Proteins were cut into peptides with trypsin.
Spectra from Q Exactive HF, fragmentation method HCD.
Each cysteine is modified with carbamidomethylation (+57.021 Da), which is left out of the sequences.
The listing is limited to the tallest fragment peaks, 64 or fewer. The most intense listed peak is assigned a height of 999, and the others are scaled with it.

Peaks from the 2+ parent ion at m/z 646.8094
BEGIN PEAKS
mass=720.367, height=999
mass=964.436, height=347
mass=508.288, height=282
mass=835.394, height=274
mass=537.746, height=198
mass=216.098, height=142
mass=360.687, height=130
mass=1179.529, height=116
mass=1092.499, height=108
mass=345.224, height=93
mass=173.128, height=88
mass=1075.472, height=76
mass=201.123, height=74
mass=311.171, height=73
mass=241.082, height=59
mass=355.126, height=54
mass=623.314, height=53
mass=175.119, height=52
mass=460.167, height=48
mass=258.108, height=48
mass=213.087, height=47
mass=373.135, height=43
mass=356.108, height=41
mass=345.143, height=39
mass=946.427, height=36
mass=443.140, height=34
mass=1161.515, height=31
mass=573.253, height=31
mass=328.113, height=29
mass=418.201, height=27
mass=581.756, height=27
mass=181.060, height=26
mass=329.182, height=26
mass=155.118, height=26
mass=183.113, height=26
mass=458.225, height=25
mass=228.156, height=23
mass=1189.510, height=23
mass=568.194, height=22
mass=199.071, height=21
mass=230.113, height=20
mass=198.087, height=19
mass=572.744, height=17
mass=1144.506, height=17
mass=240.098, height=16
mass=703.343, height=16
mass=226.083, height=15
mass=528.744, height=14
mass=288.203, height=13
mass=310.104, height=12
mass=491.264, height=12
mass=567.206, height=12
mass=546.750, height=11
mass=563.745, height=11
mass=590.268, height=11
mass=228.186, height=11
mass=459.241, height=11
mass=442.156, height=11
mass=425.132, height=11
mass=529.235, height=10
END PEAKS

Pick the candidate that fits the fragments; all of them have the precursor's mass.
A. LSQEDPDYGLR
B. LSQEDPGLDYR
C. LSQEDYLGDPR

The answer is A. b and y ions matched in the spectrum: 18 for A, 15 for B and 14 for C.

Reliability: 99%
Labelled peaks: 720.367 y6, 964.436 y8, 508.288 y4, 835.394 y7, 537.746 y9-H2O++, 216.098 SQ internal, 360.687 y6++, 1179.529 y10, 1092.499 y9, 345.224 y3, 173.128 a2, 1075.472 y9-NH3, 201.123 b2, 311.171 b3-H2O, 355.126 QED-H2O internal, 623.314 y5, 175.119 y1, 460.167 SQED internal, 258.108 QE internal, 213.087 DP internal, 373.135 QED internal, 345.143 SQE internal, 946.427 y8-H2O, 1161.515 y10-H2O, 573.253 b5, 328.113 DPD internal, 418.201 y7++, 581.756 y10-NH3++, 329.182 b3, 183.113 b2-H2O, 458.225 b4, 230.113 QE-CO internal, 198.087 SQ-H2O internal, 240.098 QE-H2O internal, 703.343 y6-NH3, 288.203 y2, 491.264 y4-NH3, 546.750 y9++, 590.268 y10++